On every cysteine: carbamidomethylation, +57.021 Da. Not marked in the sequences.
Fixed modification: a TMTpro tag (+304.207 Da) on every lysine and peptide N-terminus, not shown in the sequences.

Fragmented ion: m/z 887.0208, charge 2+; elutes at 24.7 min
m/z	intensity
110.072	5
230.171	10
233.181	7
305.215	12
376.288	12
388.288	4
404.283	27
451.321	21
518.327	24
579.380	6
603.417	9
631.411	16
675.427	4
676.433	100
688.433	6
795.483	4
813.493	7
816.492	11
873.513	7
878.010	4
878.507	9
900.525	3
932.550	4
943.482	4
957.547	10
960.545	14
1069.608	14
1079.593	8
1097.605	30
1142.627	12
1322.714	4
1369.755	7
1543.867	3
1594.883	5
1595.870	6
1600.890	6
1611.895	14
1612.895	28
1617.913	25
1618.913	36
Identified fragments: 676.433 is y3, 1097.605 is b8, 404.283 is b1, 518.327 is b2, 451.321 is y1, 631.411 is b3, 1069.608 is a8, 960.545 is b7, 1142.627 is y8, 376.288 is a1, 305.215 is cleaved tag, 816.492 is b5, 957.547 is y6, 603.417 is a3, 878.507 is p-17^2, 1079.593 is b8-18, 1369.755 is y10, 813.493 is y4, 873.513 is b6, 579.380 is y2, 688.433 is b4, 110.072 is immonium H, 932.550 is a7, 795.483 is y4-18, 878.010 is p-18^2, 1322.714 is b10, 900.525 is y5
Ranking:
#1 VNIGQGSHPQK: very high, 99%
Modified residues: only the fixed ones
Elemental formula: C65[13C]14H131N19[15N]4O22
Calculated mass: 1772.0190 Da
Intensity explained: 72%
Organism: Homo sapiens
Residues whose order the peaks leave open: none

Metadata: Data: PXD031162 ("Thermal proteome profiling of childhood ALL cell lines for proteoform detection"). Source organism: Homo sapiens. The sample: material: cells; health: childhood B cell precursor acute lymphoblastic leukemia; extract: soluble protein after heat treatment; fraction: 57. The protein sample was treated with trypsin for digestion. Instrument = Q Exactive HF; fragmentation = HCD.